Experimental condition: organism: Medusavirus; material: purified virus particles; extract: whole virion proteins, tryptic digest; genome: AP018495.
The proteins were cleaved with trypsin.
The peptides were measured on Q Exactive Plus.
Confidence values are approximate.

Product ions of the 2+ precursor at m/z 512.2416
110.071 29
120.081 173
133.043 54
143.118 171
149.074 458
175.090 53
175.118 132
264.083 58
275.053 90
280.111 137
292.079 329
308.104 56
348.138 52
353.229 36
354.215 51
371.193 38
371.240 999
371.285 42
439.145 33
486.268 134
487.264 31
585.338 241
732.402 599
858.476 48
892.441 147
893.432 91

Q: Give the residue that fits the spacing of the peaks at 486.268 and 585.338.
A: gap=99.070; residue=valine (V); residue mass=99.068

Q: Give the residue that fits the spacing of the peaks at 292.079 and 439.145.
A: The gap comes to 147.066. The residue that fits is phenylalanine (F), residue mass 147.068.

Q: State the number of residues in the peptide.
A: The peptide has 8 residues.

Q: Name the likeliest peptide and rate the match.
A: MC[Carbamidomethyl]FVDPVR
Confidence: secure

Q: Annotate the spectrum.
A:
175.118  y1
371.240  y3
486.268  y4
585.338  y5
732.402  y6
892.441  y7
292.079  b2
439.145  b3
353.229  y3-H2O
354.215  y3-NH3
264.083  a2
280.111  internal-C[Carbamidomethyl]F-CO
308.104  internal-C[Carbamidomethyl]F
120.081  Imm-F
133.043  Imm-C(cam)

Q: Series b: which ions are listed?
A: b2 and b3.

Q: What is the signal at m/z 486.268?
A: The peak at m/z 486.268 is y4: the last 4 residues (DPVR), charge 1+.

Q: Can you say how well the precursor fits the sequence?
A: Compared with the calculated m/z (512.2412), the error amounts to +0.9 ppm.

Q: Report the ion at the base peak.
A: The identity of the m/z 371.240 peak is y3: the last 3 residues (PVR), charge 1+.